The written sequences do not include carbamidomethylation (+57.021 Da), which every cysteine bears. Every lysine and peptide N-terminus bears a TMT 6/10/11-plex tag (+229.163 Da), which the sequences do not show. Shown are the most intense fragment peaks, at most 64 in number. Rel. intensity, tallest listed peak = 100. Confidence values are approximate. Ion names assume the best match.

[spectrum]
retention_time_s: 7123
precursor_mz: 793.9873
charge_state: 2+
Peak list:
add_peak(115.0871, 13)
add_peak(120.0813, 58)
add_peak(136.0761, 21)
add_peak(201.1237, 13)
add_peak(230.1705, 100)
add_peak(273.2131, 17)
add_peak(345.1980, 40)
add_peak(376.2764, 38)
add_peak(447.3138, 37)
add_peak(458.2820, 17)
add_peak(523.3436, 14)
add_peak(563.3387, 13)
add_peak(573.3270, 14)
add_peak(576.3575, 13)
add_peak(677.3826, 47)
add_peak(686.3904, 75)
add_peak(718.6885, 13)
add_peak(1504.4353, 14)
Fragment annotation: y1 376.28, y2 447.31, y3 576.36, b1 345.20, b2 458.28, b4 686.39, tag ion 230.17
First choice: DLLDILVEAK 99%
Explained intensity: 57%
Cleavages seen: 6 of 9
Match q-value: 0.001
Neutral mass: 1585.960 Da

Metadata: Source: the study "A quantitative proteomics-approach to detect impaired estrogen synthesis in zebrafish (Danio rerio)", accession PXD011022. Derived from Danio rerio. Sample details: material: liver; time: 21 days exposure. The peptides come from proteins digested with trypsin. The mass spectrometer used for acquisition was Q Exactive.